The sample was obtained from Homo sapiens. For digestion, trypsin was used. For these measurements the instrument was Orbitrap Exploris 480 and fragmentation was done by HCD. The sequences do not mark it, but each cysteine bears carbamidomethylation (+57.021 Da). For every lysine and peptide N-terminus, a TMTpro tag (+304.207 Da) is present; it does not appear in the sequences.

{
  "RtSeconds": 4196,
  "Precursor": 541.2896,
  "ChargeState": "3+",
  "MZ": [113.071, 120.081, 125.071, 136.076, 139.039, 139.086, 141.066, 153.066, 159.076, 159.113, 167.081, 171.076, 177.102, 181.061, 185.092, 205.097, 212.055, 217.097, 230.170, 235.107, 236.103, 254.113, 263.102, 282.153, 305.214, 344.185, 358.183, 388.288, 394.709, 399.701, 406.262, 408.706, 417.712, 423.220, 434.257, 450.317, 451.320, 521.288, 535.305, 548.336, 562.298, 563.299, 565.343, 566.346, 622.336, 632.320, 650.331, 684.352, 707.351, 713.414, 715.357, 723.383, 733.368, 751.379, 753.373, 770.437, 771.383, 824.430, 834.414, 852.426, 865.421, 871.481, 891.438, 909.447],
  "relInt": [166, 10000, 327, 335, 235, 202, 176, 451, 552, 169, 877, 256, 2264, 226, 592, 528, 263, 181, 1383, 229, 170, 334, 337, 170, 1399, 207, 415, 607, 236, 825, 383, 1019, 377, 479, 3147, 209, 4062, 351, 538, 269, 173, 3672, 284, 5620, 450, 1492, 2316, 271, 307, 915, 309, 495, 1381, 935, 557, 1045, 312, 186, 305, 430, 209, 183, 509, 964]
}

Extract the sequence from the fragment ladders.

A precursor at m/z 541.2896 with charge 3+ means a neutral mass of 1620.847 Da.

The y ladder begins at 19.018 (water plus a proton) and is read from the C-terminus:
y1 451.320: +432.302 = K(+304.21)
y2 566.346: +115.026 = D
y3 713.414: +147.068 = F
y4 770.437: +57.023 = G
y5 871.481: +101.044 = T
Last y -> MH+ (whole peptide): 750.37 = a stretch of undetermined residues

b-ion series, N-terminus onward, starting at 1.007 (a proton):
b1 434.257: +433.250 = E with the terminal +304.21
b2 563.299: +129.042 = E
b3 650.331: +87.032 = S
b4 751.379: +101.048 = T
b5 852.426: +101.047 = T
b6 909.447: +57.021 = G
Taking water and the last b ion from MH+ leaves 694.40 = a stretch of undetermined residues

Calculated mass 1620.849 Da; matched peptide EESTTGFDK.

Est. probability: 99%
Fragment matches:
120.081 → imm F
141.066 → internal TG-H2O
159.076 → internal TG
177.102 → internal GF-CO
205.097 → internal GF
235.107 → internal FD-CO
263.102 → internal FD
305.214 → whole tag
406.262 → a1
434.257 → b1
451.320 → y1
535.305 → a2
548.336 → y2-H2O
563.299 → b2
566.346 → y2
622.336 → a3
632.320 → b3-H2O
650.331 → b3
713.414 → y3
723.383 → a4
733.368 → b4-H2O
751.379 → b4
770.437 → y4
824.430 → a5
834.414 → b5-H2O
852.426 → b5
871.481 → y5
891.438 → b6-H2O
909.447 → b6